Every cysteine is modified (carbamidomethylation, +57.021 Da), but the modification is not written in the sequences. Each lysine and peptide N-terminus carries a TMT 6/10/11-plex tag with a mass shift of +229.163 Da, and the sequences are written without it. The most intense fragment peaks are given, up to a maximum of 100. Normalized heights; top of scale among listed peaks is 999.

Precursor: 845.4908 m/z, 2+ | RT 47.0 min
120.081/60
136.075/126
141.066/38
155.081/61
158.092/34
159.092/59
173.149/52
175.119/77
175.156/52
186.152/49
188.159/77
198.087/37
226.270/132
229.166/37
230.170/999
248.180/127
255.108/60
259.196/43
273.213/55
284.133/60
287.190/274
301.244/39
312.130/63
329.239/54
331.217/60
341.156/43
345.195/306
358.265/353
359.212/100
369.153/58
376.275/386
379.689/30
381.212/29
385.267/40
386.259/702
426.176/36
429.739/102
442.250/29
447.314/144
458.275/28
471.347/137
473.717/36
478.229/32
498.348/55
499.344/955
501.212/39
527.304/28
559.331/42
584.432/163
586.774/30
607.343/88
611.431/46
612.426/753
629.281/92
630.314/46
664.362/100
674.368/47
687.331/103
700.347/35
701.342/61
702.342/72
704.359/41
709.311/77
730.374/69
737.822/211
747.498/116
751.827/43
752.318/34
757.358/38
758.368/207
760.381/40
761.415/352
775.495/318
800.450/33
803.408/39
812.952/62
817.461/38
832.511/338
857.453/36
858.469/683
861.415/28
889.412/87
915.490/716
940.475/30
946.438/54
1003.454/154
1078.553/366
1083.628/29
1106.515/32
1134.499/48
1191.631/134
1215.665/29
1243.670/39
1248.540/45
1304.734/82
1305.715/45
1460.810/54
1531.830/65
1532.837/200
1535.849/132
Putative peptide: GVLLYGPPGCAK
Confidence: almost certain, 99%
PTMs: only the fixed ones
Elemental formula: C72[13C]8H130N16[15N]2O19S
Calculated mass: 1688.9689 Da
Intensity explained: 64%
Bonds covered: 11 of 11
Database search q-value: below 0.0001
Taxon: Homo sapiens
Observed mass: 1688.967 Da
Residues the ladder does not order: none
Peak labels: y1 at 376.275; y2 at 447.314; y3 at 607.343; y4 at 664.362; y5 at 761.415; y6 at 858.469; y6++ at 429.739; y7 at 915.490; y8 at 1078.553; y9 at 1191.631; b1 at 287.190; b2 at 386.259; b3 at 499.344; b4 at 612.426; b5 at 775.495; b6 at 832.511; b9 at 1083.628; b10 at 1243.670; a1 at 259.196; a2 at 358.265; a3 at 471.347; a4 at 584.432; a5 at 747.498; int GP at 155.081; Y immonium at 136.075; cleaved tag at 230.170

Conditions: Sample organism: Homo sapiens. Recorded for this sample: strain: SaOS-2; material: osteosarcoma cells; tmt mix: MST4 overexpression and empty vector control, three replicates each. The digesting enzyme was trypsin. Recorded with HCD fragmentation (instrument: Orbitrap Fusion).